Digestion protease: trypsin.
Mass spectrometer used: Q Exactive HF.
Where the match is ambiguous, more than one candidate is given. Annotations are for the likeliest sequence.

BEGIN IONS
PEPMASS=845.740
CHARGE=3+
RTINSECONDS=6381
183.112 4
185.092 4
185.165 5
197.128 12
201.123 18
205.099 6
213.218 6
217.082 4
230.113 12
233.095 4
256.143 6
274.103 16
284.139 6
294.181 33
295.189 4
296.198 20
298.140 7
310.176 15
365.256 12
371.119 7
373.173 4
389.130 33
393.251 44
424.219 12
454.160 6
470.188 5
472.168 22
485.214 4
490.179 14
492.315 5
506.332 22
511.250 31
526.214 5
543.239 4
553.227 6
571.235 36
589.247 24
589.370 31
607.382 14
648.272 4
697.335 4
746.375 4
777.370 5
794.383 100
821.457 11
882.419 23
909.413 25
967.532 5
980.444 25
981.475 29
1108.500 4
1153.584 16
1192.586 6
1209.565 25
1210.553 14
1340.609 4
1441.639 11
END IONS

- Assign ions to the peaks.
  310.176 y2+ +YK, 424.219 y3+ +N, 511.250 y4+ +S, 697.335 y5+ +W, 794.383 y6+ +P, 909.413 y7+ +D, 980.444 y8+ +A, 1108.500 y9+ +Q, 1209.565 y10+ +T, 1340.609 y11+ +M, 1441.639 y12+ +T, 274.103 b3+ +TGD, 389.130 b4+ +D, 490.179 b5+ +T, 589.247 b6+ +V, 882.419 b9+ +PPV, 981.475 b10+ +V, 371.119 b4-H2O+, 472.168 b5-H2O+, 571.235 b6-H2O+, 183.112 internal TV-H2O, 197.128 internal VP, 201.123 internal TV, 205.099 internal TM-CO, 217.082 internal DT, 230.113 internal TQ, 233.095 internal TM, 256.143 internal PW-CO, 284.139 internal PW, 294.181 internal VPP, 296.198 internal PVV, 393.251 internal VPPV, 485.214 internal PWSN, 506.332 internal PPVVL, 607.382 internal PPVVLT, 648.272 internal PWSNY

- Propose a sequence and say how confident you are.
  TGDDTVPPVVLTMTQADPWSNYK
Probability: 99%

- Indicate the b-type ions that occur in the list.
  b3, b4, b5, b6, b9 and b10.

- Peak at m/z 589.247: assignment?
  m/z 589.247 is identified as b6+, representing the first 6 residues (TGDDTV), charge 1+.

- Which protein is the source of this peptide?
  Glycosyl transferase (NMQ05_09545, A0ACD4B189, Microbacterium maritypicum), residues 446 to 468 (not unique: other genes encoding it, 3).